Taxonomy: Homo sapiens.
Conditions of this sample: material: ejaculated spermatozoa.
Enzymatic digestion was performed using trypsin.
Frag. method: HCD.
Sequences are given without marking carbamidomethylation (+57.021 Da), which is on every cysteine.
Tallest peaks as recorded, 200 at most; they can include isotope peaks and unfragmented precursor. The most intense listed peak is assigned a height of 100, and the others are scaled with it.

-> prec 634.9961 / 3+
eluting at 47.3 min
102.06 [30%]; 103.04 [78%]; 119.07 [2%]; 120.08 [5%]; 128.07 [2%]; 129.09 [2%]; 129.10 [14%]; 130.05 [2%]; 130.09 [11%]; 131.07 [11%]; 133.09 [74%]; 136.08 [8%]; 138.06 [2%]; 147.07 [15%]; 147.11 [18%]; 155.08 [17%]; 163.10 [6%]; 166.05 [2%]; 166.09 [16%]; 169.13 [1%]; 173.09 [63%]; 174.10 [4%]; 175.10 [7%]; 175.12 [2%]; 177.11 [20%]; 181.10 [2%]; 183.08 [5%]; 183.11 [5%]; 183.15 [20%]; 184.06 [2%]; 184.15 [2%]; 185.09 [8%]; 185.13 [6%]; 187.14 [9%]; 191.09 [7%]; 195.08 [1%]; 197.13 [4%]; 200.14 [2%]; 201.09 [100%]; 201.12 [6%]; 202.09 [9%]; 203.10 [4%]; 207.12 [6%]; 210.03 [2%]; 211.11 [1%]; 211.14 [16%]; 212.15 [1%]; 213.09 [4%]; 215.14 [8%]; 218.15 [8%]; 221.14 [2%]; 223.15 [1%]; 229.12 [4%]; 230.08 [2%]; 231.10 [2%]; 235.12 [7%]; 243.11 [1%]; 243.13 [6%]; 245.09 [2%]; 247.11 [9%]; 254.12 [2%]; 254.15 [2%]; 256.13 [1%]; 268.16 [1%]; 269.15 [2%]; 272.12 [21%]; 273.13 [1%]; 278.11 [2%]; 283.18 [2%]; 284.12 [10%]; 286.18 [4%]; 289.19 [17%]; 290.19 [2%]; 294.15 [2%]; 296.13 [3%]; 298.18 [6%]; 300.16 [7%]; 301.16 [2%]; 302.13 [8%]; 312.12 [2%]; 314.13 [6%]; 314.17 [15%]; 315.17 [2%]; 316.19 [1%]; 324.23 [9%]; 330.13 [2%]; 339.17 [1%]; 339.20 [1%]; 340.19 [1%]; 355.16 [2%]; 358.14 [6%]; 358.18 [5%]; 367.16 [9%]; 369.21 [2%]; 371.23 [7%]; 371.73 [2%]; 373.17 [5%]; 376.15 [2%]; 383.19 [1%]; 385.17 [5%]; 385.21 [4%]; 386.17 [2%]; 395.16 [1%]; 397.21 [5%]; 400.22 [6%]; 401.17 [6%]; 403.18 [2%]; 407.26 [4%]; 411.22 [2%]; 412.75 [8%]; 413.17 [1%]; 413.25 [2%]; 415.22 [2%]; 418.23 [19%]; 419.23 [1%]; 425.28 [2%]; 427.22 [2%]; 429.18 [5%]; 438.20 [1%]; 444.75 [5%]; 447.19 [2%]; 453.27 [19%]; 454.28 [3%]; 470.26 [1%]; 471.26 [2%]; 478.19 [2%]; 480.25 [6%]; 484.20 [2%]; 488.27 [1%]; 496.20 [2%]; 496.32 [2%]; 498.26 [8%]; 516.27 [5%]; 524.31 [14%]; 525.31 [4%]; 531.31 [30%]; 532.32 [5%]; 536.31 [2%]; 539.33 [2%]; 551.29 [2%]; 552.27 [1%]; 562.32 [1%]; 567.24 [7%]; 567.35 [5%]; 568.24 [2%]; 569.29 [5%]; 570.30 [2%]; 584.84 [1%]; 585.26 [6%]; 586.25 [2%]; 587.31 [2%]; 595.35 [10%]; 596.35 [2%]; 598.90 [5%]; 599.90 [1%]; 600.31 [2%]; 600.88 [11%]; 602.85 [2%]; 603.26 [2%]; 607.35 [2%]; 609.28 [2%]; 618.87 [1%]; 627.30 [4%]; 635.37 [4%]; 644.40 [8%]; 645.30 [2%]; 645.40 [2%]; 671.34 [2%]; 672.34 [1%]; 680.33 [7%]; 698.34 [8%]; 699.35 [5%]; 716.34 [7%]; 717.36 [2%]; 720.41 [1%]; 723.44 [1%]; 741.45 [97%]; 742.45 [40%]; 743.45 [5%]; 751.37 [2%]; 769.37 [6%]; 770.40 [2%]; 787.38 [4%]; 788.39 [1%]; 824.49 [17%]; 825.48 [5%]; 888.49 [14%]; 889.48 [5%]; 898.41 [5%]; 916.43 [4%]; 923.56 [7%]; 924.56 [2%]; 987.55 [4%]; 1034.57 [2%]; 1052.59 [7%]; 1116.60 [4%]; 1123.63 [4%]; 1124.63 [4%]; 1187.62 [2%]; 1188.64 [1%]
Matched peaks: {"102.06": "imm. E", "129.10": "y1-H2O", "130.09": "y1-NH3", "147.11": "y1", "173.09": "a2", "174.10": "a2 isotope", "183.08": "b2-H2O", "183.15": "int PI-CO", "184.15": "int PI-CO isotope", "185.09": "int TT-H2O", "185.13": "int LA", "187.14": "int TL-CO", "197.13": "int TL-H2O", "200.14": "y2-H2O", "201.09": "b2", "201.12": "y2-NH3", "202.09": "b2 isotope", "203.10": "int TT", "211.11": "int EV-H2O", "211.14": "int PI", "212.15": "int PI isotope", "213.09": "int ET-H2O", "215.14": "int TL", "218.15": "y2", "229.12": "int EV", "231.10": "int ET", "243.13": "int LE", "245.09": "int M(+15.99)P", "247.11": "int VM(+15.99)", "254.12": "b3-H2O", "268.16": "int TLA-H2O", "272.12": "b3", "273.13": "b3 isotope", "284.12": "int AET-H2O", "286.18": "int TLA", "289.19": "y3", "290.19": "y3 isotope", "298.18": "int TTL-H2O", "300.16": "int AEV", "301.16": "int AEV isotope", "302.13": "int AET", "312.12": "int EAE-H2O", "314.17": "int LAE", "315.17": "int LAE isotope", "316.19": "int TTL", "324.23": "int PIL", "330.13": "int EAE", "358.14": "int EVM(+15.99)-H2O", "358.18": "int M(+15.99)PI", "371.23": "y7++", "371.73": "y7++ isotope", "373.17": "a4", "376.15": "int EVM(+15.99)", "385.21": "int LEAA", "400.22": "y4-H2O", "401.17": "b4", "403.18": "int AETT", "412.75": "y8-CH4SO++", "413.25": "y8-CH4SO++ isotope", "415.22": "int TLAE", "418.23": "y4", "419.23": "y4 isotope", "444.75": "y8++", "447.19": "int AEVM(+15.99)", "453.27": "int PILE", "454.28": "int PILE isotope", "471.26": "int M(+15.99)PIL", "484.20": "b5-H2O", "524.31": "int PILEA", "525.31": "int PILEA isotope", "531.31": "y5", "532.32": "y5 isotope", "585.26": "b6-H2O", "595.35": "int PILEAA", "596.35": "int PILEAA isotope", "603.26": "b6", "644.40": "y6", "645.40": "y6 isotope", "698.34": "b7-H2O", "716.34": "b7", "723.44": "y7-H2O", "741.45": "y7", "742.45": "y7 isotope", "743.45": "y7 2nd isotope", "769.37": "b8-H2O", "787.38": "b8", "788.39": "b8 isotope", "824.49": "y8-CH4SO", "825.48": "y8-CH4SO isotope", "888.49": "y8", "898.41": "b9-H2O", "916.43": "b9", "923.56": "y9-CH4SO", "924.56": "y9-CH4SO isotope", "987.55": "y9", "1052.59": "y10-CH4SO", "1116.60": "y10", "1123.63": "y11-CH4SO", "1124.63": "y11-CH4SO isotope"}
Best match: AEAETTLAEVM(+15.99)PILEAAK, 99%
Calculated monoisotopic mass: 1901.9656 Da; Precursor error: +0.5 ppm; Explained intensity: 65%; Cleavages seen: 15 of 17; Observed mass: 1901.966 Da